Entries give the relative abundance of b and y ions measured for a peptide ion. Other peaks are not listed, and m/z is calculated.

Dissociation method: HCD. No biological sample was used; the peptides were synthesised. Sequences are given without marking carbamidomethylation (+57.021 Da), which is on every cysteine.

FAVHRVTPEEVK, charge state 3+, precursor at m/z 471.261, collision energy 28
147.113 / 13 = y1;
219.113 / 27 = b2;
246.181 / 24 = y2;
301.163 / 3 = y5(2+);
306.174 / 3 = b5(2+);
318.181 / 2 = b3;
351.687 / 1 = y6(2+);
355.708 / 4 = b6(2+);
375.224 / 2 = y3;
406.232 / 10 = b7(2+);
454.759 / 1 = b8(2+);
479.272 / 7 = y8(2+);
504.266 / 1 = y4;
519.280 / 8 = b9(2+);
547.801 / 47 = y9(2+);
583.801 / 28 = b10(2+);
597.336 / 100 = y10(2+);
601.319 / 14 = y5;
611.341 / 2 = b5;
632.854 / 65 = y11(2+);
702.367 / 3 = y6;
710.410 / 1 = b6;
801.435 / 1 = y7;
811.457 / 5 = b7;
957.536 / 1 = y8;
1037.553 / 1 = b9;
1094.595 / 1 = y9;
1166.595 / 2 = b10

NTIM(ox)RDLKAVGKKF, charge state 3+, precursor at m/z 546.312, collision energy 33
166.086 / 85 = y1;
216.098 / 36 = b2;
294.181 / 62 = y2;
325.205 / 11 = y6(2+);
329.182 / 5 = b3;
389.253 / 29 = y7(2+);
445.795 / 95 = y8(2+);
479.298 / 35 = y4;
494.766 / 5 = b8(2+);
530.284 / 26 = b9(2+);
578.366 / 28 = y5;
579.819 / 11 = b10(2+);
581.359 / 6 = y10(2+);
608.329 / 9 = b11(2+);
649.403 / 89 = y6;
654.876 / 24 = y11(2+);
672.377 / 60 = b12(2+);
711.419 / 37 = y12(2+);
747.345 / 100 = b6;
761.942 / 9 = y13(2+);
777.498 / 14 = y7;
860.429 / 30 = b7

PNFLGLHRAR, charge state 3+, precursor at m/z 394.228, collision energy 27
175.119 / 6 = y1;
201.632 / 1 = y3(2+);
212.103 / 11 = b2;
246.156 / 1 = y2;
270.162 / 2 = y4(2+);
326.704 / 1 = y5(2+);
355.214 / 21 = y6(2+);
359.171 / 3 = b3;
402.257 / 1 = y3;
411.756 / 18 = y7(2+);
468.264 / 1 = b8(2+);
472.255 / 1 = b4;
485.291 / 50 = y8(2+);
503.783 / 1 = b9(2+);
539.316 / 1 = y4;
542.312 / 100 = y9(2+);
652.400 / 1 = y5;
709.422 / 2 = y6;
822.506 / 1 = y7